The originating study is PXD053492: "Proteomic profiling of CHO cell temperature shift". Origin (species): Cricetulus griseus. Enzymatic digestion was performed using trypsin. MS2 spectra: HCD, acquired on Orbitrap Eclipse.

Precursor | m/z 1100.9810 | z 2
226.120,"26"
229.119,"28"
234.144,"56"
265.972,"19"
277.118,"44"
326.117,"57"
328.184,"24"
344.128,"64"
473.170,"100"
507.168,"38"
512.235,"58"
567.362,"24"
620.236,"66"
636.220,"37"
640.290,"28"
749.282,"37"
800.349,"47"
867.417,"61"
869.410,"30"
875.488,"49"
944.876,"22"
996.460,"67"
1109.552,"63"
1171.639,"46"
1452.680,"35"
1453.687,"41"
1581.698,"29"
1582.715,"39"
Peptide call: C[+39.9949]TVEFEDDLLENLQDYSK (confidence 70%)
Measured neutral mass: 2199.947 Da
Peak identities:
234.14: y2
512.24: y4
640.29: y5
867.42: y7
996.46: y8
1109.55: y9
1452.68: y12
344.13: b3
473.17: b4
620.24: b5
749.28: b6
326.12: b3-H2O
229.12: internal VE
277.12: internal EF
507.17: internal FEDD
1453.69: y12 isotope